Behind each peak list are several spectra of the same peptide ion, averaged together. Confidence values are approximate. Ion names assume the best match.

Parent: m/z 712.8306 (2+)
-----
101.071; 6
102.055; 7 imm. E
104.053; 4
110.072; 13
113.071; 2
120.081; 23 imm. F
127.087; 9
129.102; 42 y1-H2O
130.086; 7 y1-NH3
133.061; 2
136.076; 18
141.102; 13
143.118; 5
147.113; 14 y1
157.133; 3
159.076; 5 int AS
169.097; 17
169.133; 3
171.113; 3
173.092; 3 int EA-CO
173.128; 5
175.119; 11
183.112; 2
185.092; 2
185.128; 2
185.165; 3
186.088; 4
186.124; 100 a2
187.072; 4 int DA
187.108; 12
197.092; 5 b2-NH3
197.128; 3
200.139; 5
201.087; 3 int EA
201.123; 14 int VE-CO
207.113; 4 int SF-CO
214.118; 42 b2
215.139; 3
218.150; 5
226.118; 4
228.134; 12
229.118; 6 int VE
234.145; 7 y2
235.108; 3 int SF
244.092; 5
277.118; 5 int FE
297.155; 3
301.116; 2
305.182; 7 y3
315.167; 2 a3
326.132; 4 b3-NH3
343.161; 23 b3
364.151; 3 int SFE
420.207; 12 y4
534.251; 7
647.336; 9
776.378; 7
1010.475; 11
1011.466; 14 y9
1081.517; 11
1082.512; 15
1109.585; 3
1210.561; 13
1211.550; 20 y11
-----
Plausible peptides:
  NVEASFELN[Deamidated]DASK - moderate, 70%
  N[Deamidated]VEASFELNDASK - very weak, 30%
The peaks do not settle the modification site.
Protein match: Nucleotide-binding protein YajQ (yajQ, P0A8E7)
Residues: 34-46
Taxon: Escherichia coli

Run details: Organism: Escherichia coli. Ions fragmented via HCD.